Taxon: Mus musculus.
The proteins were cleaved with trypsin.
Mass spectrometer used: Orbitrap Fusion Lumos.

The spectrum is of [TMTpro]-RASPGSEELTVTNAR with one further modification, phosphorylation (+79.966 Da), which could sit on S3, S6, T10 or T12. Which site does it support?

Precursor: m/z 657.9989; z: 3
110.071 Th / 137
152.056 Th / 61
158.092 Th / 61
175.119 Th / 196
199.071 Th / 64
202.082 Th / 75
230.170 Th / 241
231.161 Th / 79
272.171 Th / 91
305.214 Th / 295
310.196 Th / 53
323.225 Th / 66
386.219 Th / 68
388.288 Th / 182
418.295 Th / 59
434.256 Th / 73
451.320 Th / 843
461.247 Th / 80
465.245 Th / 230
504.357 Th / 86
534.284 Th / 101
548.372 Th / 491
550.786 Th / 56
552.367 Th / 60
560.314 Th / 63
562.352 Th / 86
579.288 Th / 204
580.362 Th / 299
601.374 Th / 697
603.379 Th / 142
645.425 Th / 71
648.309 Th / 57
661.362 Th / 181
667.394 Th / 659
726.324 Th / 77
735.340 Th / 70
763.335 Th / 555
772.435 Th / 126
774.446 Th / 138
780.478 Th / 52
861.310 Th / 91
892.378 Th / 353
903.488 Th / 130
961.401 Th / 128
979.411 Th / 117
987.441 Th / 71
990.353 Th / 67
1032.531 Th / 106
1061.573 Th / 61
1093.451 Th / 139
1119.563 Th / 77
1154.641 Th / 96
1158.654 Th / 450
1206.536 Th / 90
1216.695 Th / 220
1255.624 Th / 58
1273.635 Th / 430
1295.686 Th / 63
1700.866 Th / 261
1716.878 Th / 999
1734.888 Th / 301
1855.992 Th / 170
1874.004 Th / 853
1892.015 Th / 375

y10 at 1119.563 and y12 at 1273.635: consistent with S3, not with S6. When tested against y6 at 661.362, y7 at 774.446 and y12 at 1273.635, the placement at S3 holds and the placement at T10 does not. With the modification on S3 there is a fit to y6 at 661.362, y7 at 774.446 and y12 at 1273.635; with it on T12 there is not. The modification is located at S3, i.e. [TMTpro]-RAS[Phospho]PGSEELTVTNAR.

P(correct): 0.95
Identified fragments:
  158.092 y1-17
  175.119 y1
  231.161 b1(2+)
  305.214 tag ion
  461.247 y4
  504.357 a2
  550.786 b8-98(2+)
  560.314 y5
  601.374 b3-98
  661.362 y6
  774.446 y7
  903.488 y8
  1032.531 y9
  1119.563 y10
  1255.624 y12-18
  1273.635 y12